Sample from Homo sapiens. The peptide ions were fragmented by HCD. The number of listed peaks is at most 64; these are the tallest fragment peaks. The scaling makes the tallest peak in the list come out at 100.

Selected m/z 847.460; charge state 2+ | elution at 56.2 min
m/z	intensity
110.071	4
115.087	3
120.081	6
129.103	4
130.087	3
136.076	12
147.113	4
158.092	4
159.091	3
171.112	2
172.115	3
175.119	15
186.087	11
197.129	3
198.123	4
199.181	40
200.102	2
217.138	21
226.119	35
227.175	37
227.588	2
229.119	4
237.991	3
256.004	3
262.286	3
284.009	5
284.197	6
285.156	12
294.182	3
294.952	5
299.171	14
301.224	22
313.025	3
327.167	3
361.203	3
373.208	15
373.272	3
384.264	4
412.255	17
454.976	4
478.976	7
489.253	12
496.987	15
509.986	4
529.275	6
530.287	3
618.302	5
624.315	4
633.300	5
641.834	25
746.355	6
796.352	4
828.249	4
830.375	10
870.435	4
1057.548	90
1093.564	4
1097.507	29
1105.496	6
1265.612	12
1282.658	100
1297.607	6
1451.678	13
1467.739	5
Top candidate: LLGQPQPLTQEQWR
Confidence in the match: 99%
Modifications: none
Molecular formula: C76H120N22O22
Monoisotopic mass: 1692.8948 Da
Intensity explained: 64%
Order taken from the database: P5-Q6, P7-T9
Marked peaks: 158.092 [y1-NH3] | 159.091 [imm W] | 171.112 [internal LG] | 175.119 [y1] | 186.087 [internal GQ] | 198.123 [internal QP-CO] | 199.181 [a2] | 226.119 [internal QP] | 227.175 [b2] | 284.197 [b3] | 299.171 [internal LGQ] | 361.203 [y2] | 384.264 [a4] | 412.255 [b4] | 489.253 [y3] | 529.275 [y8^2] | 618.302 [y4] | 641.834 [y10^2] | 746.355 [y5] | 830.375 [y6-NH3] | 1057.548 [y8] | 1265.612 [y10-NH3] | 1282.658 [y10] | 1467.739 [y12]